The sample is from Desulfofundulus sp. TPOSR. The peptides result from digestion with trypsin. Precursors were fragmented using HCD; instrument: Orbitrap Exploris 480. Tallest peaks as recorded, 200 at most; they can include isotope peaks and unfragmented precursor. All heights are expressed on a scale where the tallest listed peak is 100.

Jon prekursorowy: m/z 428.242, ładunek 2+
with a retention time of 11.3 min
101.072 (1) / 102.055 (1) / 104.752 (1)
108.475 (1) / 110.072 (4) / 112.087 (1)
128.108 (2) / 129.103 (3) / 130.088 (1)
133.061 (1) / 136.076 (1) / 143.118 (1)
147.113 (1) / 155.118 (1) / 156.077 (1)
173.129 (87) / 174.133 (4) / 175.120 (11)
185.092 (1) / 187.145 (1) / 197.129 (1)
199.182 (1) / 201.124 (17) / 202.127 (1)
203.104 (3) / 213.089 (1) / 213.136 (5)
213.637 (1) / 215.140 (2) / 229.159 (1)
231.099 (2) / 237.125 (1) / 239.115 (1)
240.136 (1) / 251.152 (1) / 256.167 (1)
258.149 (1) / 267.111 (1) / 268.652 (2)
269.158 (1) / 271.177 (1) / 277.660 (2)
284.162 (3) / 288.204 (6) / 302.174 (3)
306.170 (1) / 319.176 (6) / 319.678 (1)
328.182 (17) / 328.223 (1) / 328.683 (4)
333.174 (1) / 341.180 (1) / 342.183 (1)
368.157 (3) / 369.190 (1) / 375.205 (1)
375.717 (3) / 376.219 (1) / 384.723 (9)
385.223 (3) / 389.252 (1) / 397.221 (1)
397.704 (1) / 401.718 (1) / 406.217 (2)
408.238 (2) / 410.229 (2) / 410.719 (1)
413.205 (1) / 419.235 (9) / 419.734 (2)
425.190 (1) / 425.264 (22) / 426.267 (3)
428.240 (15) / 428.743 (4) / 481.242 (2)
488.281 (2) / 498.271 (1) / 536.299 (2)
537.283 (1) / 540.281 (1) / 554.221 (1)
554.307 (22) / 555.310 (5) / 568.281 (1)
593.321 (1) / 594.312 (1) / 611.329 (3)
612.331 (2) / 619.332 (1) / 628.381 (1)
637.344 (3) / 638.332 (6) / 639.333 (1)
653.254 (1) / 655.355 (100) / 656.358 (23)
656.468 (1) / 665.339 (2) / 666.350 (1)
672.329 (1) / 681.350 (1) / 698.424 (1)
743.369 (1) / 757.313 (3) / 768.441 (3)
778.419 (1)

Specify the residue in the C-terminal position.
Arginine (R)

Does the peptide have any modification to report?
None to report.

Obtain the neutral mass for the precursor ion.
M = (m/z − 1.00728) × 2 = 854.469 Da.

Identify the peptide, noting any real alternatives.
1) SLTEHLR: 99%

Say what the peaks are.
102.06 is immonium E, 110.07 is immonium H, 112.09 is immonium R-NH3, 173.13 is a(2), 174.13 is a(2) iso1, 175.12 is y(1), 187.15 is int LT-CO, 197.13 is int LT-H2O, 201.12 is b(2), 202.13 is b(2) iso1, 203.10 is int TE-CO, 213.09 is int TE-H2O, 215.14 is int LT, 231.10 is int TE, 239.12 is int EH-CO, 251.15 is int HL, 267.11 is int EH, 268.65 is y(4)-H2O++, 271.18 is y(2)-NH3, 277.66 is y(4)++, 284.16 is b(3)-H2O, 288.20 is y(2), 302.17 is b(3), 319.18 is y(5)-H2O++, 319.68 is y(5)-H2O++ iso1, 328.18 is y(5)++, 328.68 is y(5)++ iso1, 341.18 is b(6)++, 368.16 is int TEH, 375.72 is y(6)-H2O++, 376.22 is y(6)-H2O++ iso1, 384.72 is y(6)++, 385.22 is y(6)++ iso1, 408.24 is y(3)-NH3, 413.21 is b(4)-H2O, 419.24 is parent-H2O++, 419.73 is parent-H2O++ iso1, 425.26 is y(3), 426.27 is y(3) iso1, 428.24 is parent++, 428.74 is parent++ iso1, 481.24 is int LTEH, 536.30 is y(4)-H2O, 537.28 is y(4)-NH3, 540.28 is a(5), 554.31 is y(4), 555.31 is y(4) iso1, 568.28 is b(5), 637.34 is y(5)-H2O, 638.33 is y(5)-NH3, 639.33 is y(5)-NH3 iso1, 655.36 is y(5), 656.36 is y(5) iso1, 768.44 is y(6)

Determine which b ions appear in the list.
b2, b3, b5 and b6.

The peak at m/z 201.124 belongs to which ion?
The ion b(2) gives the peak at m/z 201.124; it corresponds to the first 2 residues (SL), charge 1+.